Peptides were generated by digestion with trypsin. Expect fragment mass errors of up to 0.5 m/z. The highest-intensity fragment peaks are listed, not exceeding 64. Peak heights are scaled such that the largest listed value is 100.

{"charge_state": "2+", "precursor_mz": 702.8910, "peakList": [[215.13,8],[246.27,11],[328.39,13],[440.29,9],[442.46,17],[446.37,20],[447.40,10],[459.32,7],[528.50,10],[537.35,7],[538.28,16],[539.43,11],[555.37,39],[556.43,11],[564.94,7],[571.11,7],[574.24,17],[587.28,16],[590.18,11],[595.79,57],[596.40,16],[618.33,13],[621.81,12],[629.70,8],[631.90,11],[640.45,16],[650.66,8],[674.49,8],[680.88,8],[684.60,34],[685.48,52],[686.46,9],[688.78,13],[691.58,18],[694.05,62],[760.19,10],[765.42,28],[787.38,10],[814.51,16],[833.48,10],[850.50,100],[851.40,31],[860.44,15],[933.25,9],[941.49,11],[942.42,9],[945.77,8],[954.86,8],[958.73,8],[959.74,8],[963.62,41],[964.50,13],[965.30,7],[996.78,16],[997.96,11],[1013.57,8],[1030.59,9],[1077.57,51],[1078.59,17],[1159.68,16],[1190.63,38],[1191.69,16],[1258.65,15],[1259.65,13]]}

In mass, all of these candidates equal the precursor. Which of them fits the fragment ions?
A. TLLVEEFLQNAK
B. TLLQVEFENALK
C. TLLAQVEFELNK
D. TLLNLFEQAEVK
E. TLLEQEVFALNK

D, that is, TLLNLFEQAEVK.

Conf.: 0.99
Peak assignments:
215.13 → b2
246.27 → y2
328.39 → b3
442.46 → b4
446.37 → y4
537.35 → b5-H2O
555.37 → b5
556.43 → b5 isotope
574.24 → y5
595.79 → y10^2
674.49 → a6
685.48 → b6-NH3
686.46 → b6-NH3 isotope
694.05 → parent-H2O^2
814.51 → b7-NH3
833.48 → y7-NH3
850.50 → y7
851.40 → y7 isotope
941.49 → b8-H2O
963.62 → y8
964.50 → y8 isotope
1013.57 → b9-NH3
1030.59 → b9
1077.57 → y9
1078.59 → y9 isotope
1159.68 → b10
1190.63 → y10
1191.69 → y10 isotope
1258.65 → b11
1259.65 → b11 isotope